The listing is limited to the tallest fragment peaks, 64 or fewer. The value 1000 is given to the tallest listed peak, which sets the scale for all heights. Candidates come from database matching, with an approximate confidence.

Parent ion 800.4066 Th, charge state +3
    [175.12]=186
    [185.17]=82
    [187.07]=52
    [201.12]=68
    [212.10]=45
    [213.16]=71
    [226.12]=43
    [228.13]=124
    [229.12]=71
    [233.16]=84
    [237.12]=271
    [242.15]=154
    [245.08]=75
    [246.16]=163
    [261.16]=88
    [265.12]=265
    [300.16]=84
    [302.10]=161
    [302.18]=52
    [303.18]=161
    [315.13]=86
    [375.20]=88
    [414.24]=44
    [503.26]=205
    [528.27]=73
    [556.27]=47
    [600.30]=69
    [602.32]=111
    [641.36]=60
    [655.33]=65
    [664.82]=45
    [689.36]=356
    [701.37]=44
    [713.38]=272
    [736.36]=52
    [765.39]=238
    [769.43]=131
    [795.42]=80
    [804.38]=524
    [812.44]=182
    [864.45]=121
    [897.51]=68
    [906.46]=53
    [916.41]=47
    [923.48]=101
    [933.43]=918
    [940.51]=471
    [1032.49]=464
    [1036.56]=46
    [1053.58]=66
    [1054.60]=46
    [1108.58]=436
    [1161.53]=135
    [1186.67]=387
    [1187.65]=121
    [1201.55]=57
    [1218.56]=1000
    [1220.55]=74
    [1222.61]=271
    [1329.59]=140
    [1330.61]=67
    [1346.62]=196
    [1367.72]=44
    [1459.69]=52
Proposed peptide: (+43.01)-KLEADLVQIQGEVEDSVQEAR
ID confidence: strong
Mods: carbamylation on the N-terminus; Formula: C100H167N29O39; Calculated monoisotopic mass: 2398.1976 Da; Mass error: +0.2 ppm; Precursor neutral mass: 2398.198 Da; Residues the ladder does not order: K1-D5
Interpreted peaks: y11 = 1218.56; y8 = 933.43; y7 = 804.38; b8 = 940.51; y9 = 1032.49; y6 = 689.36; b6 = 713.38; y4 = 503.26; y12 = 1346.62; y1 = 175.12; b7 = 812.44; y2 = 246.16; internal QI = 242.15; y12-NH3 = 1329.59; y10 = 1161.53; internal VQ = 228.13; y5 = 602.32; b8-NH3 = 923.48; y3 = 375.20; internal QGE = 315.13; internal ADL = 300.16; internal LV-CO = 185.17; b7-NH3 = 795.42; internal ED = 245.08; internal LV = 213.16; internal DL = 229.12; b5 = 600.30; internal DL-CO = 201.12; b9 = 1053.58; internal AD = 187.07; y13 = 1459.69; y8-NH3 = 916.41; b9-NH3 = 1036.56; b12 = 1367.72

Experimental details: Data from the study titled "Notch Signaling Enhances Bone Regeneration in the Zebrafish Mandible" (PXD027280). Sample from Danio rerio. Conditions of this sample: material: regenerating mandible tissue. Proteins were subjected to digestion with trypsin. The data come from Q Exactive HF. Where isotope peaks gave a fragment's charge, it was converted to its singly charged m/z.